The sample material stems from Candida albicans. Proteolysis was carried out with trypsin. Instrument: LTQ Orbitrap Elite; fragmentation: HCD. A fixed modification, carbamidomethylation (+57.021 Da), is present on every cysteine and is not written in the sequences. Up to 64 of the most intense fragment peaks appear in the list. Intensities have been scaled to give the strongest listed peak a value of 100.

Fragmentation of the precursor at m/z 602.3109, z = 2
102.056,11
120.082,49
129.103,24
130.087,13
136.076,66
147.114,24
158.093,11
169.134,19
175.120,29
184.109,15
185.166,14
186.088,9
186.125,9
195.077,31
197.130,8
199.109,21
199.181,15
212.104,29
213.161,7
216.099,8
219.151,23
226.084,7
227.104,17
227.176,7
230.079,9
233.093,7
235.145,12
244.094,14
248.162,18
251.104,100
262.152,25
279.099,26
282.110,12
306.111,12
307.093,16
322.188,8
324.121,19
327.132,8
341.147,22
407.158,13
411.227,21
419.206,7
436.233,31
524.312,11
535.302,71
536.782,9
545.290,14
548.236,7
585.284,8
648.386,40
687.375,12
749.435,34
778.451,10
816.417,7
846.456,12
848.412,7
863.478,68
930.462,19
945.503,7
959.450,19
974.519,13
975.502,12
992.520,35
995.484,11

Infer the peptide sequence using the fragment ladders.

The precursor ion (m/z 602.3109, charge 2+) has a neutral mass of 1202.607 Da.

y series, read from the C-terminus, beginning at water plus a proton (19.018):
y1 175.120: +156.102 = R
y2 322.188: +147.068 = F
y3 436.233: +114.045 = N
y4 535.302: +99.069 = V
y5 648.386: +113.084 = L/I
y6 749.435: +101.049 = T
y7 863.478: +114.043 = N
y8 992.520: +129.042 = E
From the end of the y ladder to the whole peptide (MH+): 211.09 = a mass that would fit N + P

b ions, from the N-terminus, starting at a proton (1.007):
b2 212.104: +211.097 = a mass that would fit N + P
b3 341.147: +129.043 = E

Reading, N- to C-terminus: (211.097 Da)ENTLVNFR (unresolved stretches are given as masses). Read L as L or I.

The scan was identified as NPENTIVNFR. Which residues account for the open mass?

211.097 Da is NP, whose residues add up to 211.096.
Its calculated mass is 1202.604 Da, and the precursor gives 1202.607.

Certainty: very strong
Ions assigned:
102.056: immonium E
120.082: immonium F
158.093: y1-NH3
175.120: y1
184.109: a2
185.166: int. IV-CO
195.077: b2-NH3
199.109: int. PE-CO
212.104: b2
213.161: int. IV
216.099: int. NT
226.084: int. EN-H2O
227.104: int. PE
244.094: int. EN
322.188: y2
324.121: b3-NH3
341.147: b3
419.206: y3-NH3
436.233: y3
535.302: y4
536.782: y9-NH3++
545.290: y9++
648.386: y5
749.435: y6
846.456: y7-NH3
863.478: y7
974.519: y8-H2O
975.502: y8-NH3
992.520: y8